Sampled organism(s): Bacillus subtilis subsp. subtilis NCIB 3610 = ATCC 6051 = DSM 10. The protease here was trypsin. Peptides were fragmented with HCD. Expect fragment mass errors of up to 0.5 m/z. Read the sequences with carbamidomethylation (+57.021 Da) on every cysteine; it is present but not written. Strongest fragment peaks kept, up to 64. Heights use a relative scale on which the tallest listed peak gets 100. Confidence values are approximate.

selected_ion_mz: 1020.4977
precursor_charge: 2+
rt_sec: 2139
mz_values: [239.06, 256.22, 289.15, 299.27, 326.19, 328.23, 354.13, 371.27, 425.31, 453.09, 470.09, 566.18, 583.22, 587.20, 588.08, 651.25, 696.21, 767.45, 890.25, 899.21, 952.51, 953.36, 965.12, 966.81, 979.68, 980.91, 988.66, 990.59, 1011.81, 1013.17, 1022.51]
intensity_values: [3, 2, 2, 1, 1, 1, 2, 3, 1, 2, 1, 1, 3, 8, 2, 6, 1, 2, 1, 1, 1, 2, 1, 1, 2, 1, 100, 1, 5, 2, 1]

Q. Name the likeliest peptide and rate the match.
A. VRDVILAMTSSTDSQM[Oxidation]NR
Probability: 95%
Competing matches: VRDVILAM[Oxidation]TSSTDSQMNR [5%]
The peaks do not settle the modification site.

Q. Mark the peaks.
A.
y5 651.25
b3 371.27
b5 583.22
b11(2+) 587.20
b2-NH3 239.06
b3-NH3 354.13
b4-NH3 453.09

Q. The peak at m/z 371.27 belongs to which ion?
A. The signal at m/z 371.27 is annotated b3: the first 3 residues (VRD), charge 1+.

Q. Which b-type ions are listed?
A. b3, b5 and b11.

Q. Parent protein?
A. Purine nucleoside phosphorylase DeoD-type (deoD, O34925), residues 100 to 117.